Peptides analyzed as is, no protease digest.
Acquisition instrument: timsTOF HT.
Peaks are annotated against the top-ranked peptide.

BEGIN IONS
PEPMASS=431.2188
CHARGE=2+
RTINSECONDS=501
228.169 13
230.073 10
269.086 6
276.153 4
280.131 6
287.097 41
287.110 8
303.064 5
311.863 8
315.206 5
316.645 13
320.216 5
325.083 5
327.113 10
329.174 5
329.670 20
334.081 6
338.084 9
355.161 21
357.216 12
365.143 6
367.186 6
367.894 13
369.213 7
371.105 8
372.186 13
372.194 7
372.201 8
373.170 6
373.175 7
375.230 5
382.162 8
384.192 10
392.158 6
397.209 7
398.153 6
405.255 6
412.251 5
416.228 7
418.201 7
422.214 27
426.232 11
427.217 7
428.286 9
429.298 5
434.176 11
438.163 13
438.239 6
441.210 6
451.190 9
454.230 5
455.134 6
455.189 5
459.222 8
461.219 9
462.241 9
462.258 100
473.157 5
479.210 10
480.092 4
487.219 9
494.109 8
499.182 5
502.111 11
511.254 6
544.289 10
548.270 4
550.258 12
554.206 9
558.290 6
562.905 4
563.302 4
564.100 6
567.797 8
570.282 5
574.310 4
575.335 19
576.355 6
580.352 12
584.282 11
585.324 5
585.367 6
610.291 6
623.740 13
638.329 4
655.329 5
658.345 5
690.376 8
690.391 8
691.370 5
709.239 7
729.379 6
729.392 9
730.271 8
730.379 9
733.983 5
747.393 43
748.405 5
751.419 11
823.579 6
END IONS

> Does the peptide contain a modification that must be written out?
Negative.

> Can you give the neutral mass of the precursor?
From (m/z − 1.00728) × 2 we get 860.423 Da.

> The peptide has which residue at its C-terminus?
E (glutamate).

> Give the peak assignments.
276.153 [y2 +KE] | 375.230 [y3 +V] | 462.258 [y4 +S] | 575.335 [y5 +I] | 690.376 [y6 +D] | 747.393 [y7 +G] | 287.097 [b4] | 487.219 [b6 +IS] | 357.216 [y3-18] | 729.379 [y7-18] | 730.379 [y7-17] | 269.086 [b4-18] | 459.222 [a6] | 422.214 [precursor-18^2] | 315.206 [int(SVK)] | 373.175 [int(GDIS)] | 428.286 [int(ISVK)]

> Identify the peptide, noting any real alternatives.
GGGDISVKE
Estimated confidence: 0.99
Also possible: none close

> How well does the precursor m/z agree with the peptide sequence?
The error is -1.1 ppm relative to the theoretical m/z of 431.2193.

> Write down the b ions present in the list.
b4 and b6.

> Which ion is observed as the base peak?
m/z 462.258 is labelled y4, which refers to the last 4 residues (SVKE), charge 1+.

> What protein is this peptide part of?
Troponin C, skeletal muscle (Tnnc2, P20801), residues 31 to 39.